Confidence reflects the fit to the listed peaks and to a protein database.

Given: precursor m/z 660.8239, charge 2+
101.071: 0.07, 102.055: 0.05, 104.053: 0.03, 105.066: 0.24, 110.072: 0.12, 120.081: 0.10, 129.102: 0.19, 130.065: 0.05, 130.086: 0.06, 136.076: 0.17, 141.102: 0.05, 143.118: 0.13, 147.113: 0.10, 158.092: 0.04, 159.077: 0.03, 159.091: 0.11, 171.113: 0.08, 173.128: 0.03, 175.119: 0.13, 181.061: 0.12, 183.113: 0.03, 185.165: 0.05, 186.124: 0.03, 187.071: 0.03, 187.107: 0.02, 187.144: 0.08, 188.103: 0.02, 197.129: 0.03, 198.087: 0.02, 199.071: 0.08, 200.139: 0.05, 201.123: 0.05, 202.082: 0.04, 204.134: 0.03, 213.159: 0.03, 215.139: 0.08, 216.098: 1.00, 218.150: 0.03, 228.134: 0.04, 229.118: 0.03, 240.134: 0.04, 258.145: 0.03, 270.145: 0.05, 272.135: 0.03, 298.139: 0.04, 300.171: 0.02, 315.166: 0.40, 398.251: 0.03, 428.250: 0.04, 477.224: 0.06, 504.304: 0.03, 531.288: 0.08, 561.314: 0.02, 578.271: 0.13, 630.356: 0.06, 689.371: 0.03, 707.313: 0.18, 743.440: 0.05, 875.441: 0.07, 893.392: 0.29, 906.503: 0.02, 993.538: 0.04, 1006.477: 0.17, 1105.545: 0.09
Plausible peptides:
1. SQVLWETGMNR: 0.99
Mods: none
Cleavages seen: 7 of 10
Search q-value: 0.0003
Order taken from the database: S1-Q2, G8-N10
Assigned peaks: b(2) = 216.098; b(3) = 315.166; y(7) = 893.392; y(6) = 707.313; y(8) = 1006.477; y(5) = 578.271; y(1) = 175.119; imm W = 159.091; y(9) = 1105.545; b(2)-NH3 = 199.071; imm Q = 101.071; y(4) = 477.224; imm E = 102.055; int. VL-CO = 185.165; int. QV-CO = 200.139; b(3)-NH3 = 298.139; y(1)-NH3 = 158.092; int. QV = 228.134; b(4) = 428.250; int. VL = 213.159; y(2)-NH3 = 272.135; int. TG = 159.077; imm M = 104.053; b(2)-H2O = 198.087; a(2) = 188.103; int. LW = 300.171
Another precursor seems to contribute: RGAIYQGEISNL (2+), giving b(4) = 398.251; b(5) = 561.314; b(6) = 689.371; b(8) = 875.441

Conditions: Protein cleavage by trypsin. Fragmentation by HCD; spectra measured on Q Exactive.